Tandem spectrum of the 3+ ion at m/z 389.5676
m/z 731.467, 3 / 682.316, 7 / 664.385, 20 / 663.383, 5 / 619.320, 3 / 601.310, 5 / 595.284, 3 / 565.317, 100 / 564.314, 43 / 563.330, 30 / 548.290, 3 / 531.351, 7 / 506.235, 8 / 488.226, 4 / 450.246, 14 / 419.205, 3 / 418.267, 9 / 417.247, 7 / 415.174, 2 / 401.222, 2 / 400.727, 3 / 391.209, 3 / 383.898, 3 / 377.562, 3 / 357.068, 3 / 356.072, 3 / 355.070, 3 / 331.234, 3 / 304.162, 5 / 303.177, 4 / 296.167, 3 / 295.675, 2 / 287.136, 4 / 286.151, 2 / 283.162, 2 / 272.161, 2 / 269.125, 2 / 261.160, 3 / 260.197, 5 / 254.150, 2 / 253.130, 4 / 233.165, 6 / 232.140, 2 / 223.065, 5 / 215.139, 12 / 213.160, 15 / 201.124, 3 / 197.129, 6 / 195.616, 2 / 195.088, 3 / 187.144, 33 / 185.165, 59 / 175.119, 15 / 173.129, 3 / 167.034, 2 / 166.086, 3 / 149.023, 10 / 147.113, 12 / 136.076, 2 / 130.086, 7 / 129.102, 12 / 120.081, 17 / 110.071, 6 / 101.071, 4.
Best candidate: QLGHSLLSALK (about even, 45%); alternatively QLGHSLISALK (about even, 45%)
These differ only by I and L, which have the same mass.
Peak labels (best match):
101.07  a1
110.07  imm. H
129.10  y1-H2O
130.09  y1-NH3
147.11  y1
201.12  y4-NH3++
253.13  b5-H2O++
260.20  y2
331.23  y3
418.27  y4
419.21  b4-NH3
506.24  b5-NH3
531.35  y5
619.32  b6-NH3
731.47  y7

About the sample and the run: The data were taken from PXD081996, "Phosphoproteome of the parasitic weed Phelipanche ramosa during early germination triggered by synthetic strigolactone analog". Conditions of this sample: organism: Phelipanche ramosa; material: seeds. For digestion, trypsin was used. Instrument used: Orbitrap Exploris 240. Fragmentation used: HCD.